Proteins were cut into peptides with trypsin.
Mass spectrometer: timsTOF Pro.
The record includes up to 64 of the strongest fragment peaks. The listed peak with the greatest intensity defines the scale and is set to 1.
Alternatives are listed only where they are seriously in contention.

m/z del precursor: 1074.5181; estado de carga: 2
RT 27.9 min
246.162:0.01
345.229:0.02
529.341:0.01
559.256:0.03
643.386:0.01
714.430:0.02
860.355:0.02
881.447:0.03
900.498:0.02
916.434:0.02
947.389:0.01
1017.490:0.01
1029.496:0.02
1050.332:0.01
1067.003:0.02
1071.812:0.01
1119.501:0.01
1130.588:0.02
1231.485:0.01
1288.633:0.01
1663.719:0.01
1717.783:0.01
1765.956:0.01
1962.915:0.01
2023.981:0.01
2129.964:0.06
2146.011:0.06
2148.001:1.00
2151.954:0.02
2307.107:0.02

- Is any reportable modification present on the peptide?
  No modification to report.

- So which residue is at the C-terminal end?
  Arginine (R)

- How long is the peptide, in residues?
  21 amino acid residues.

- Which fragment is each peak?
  {"246.162": "y2", "345.229": "y3", "529.341": "y5", "643.386": "y6", "714.430": "y7", "900.498": "y9", "1130.588": "y11", "1288.633": "y13", "916.434": "y18++", "1962.915": "y19", "1017.490": "y20++", "559.256": "b5", "860.355": "b8", "947.389": "b9", "1231.485": "b12-NH3", "2148.001": "prec"}

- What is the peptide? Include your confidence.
  NAMLEGDESATEGEANALVAR - fairly confident